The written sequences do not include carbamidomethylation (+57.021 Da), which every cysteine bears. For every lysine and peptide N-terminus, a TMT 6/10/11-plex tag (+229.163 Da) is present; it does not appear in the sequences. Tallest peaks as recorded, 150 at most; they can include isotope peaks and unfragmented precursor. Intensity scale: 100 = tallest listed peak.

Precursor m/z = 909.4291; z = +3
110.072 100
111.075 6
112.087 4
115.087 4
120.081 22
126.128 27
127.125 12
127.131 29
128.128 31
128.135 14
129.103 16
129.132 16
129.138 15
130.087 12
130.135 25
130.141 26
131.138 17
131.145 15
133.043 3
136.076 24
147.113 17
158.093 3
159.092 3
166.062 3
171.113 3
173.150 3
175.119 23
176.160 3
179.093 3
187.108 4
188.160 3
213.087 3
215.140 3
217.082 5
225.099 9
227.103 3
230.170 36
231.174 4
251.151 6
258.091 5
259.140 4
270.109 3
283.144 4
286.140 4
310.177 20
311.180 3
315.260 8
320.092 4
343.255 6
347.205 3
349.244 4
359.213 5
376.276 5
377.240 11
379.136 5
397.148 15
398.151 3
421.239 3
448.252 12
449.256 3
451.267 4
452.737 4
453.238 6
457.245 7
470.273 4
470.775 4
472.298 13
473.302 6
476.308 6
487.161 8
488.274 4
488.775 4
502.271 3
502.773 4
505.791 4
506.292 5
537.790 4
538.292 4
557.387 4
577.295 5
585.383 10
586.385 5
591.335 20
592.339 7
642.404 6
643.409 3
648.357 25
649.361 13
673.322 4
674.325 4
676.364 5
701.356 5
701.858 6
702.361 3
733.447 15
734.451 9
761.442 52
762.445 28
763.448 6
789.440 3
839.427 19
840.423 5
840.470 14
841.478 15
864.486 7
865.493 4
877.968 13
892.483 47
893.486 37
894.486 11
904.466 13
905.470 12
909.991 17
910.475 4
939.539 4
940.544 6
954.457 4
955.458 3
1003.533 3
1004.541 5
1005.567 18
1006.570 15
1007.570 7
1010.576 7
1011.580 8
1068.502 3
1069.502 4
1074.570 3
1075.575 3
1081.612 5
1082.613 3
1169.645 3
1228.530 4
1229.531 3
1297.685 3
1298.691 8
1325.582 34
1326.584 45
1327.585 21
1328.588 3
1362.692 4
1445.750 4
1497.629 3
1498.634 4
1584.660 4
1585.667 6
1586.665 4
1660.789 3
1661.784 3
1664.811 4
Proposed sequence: FVDGLMIHSGDPCNDYVETATR
Estimated confidence: firm, 99%
Next best: -
Modifications: only the fixed ones
Theoretical neutral mass: 2725.2679 Da
Precursor error: -0.9 ppm
Share of listed intensity explained: 71%
Cleavages seen: 19 of 21
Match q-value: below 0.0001
Peak labels: 110.072 (imm. H); 111.075 (imm. H 13C); 112.087 (imm. R-NH3); 120.081 (imm. F); 126.128 (tag reporter); 127.125 (tag reporter); 127.131 (tag reporter); 128.128 (tag reporter); 128.135 (tag reporter); 129.132 (tag reporter); 129.138 (tag reporter); 130.135 (tag reporter); 130.141 (tag reporter); 131.138 (tag reporter); 131.145 (tag reporter); 133.043 (imm. C(cam)); 136.076 (imm. Y); 158.093 (y1-NH3); 171.113 (internal GL); 175.119 (y1); 213.087 (internal DP); 225.099 (internal HS); 230.170 (tag ion); 231.174 (tag ion 13C); 251.151 (internal IH); 258.091 (internal PC); 259.140 (y2-NH3); 270.109 (internal GDP); 286.140 (internal DGL); 347.205 (y3); 349.244 (a1); 377.240 (b1); 397.148 (internal HSGD); 398.151 (internal HSGD 13C); 448.252 (y4); 449.256 (y4 13C); 476.308 (b2); 487.161 (internal DPCN); 577.295 (y5); 591.335 (b3); 592.339 (b3 13C); 648.357 (b4); 649.361 (b4 13C); 676.364 (y6); 701.356 (b11(2+)); 701.858 (b11(2+) 13C); 702.361 (b11(2+) 13C2); 733.447 (a5); 734.451 (a5 13C); 761.442 (b5); 762.445 (b5 13C); 763.448 (b5 13C2); 839.427 (y7); 840.423 (y7 13C); 864.486 (a6); 865.493 (a6 13C); 892.483 (b6); 893.486 (b6 13C); 894.486 (b6 13C2); 954.457 (y8); 955.458 (y8 13C); 1005.567 (b7); 1006.570 (b7 13C); 1007.570 (b7 13C2); 1068.502 (y9); 1069.502 (y9 13C); 1228.530 (y10); 1229.531 (y10 13C); 1325.582 (y11); 1326.584 (y11 13C); 1327.585 (y11 13C2); 1328.588 (y11 13C3); 1497.629 (y13); 1498.634 (y13 13C); 1584.660 (y14); 1585.667 (y14 13C); 1586.665 (y14 13C2)

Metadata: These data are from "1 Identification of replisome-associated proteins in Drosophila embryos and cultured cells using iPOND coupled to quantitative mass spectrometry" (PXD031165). The sample material stems from Drosophila melanogaster. Sample conditions: extract: iPOND streptavidin pull-down of EdU-labelled nascent chromatin; multiplexed conditions: EdU pulse and thymidine chase replicates. Peptides were generated by digestion with trypsin. Fragmentation used: HCD.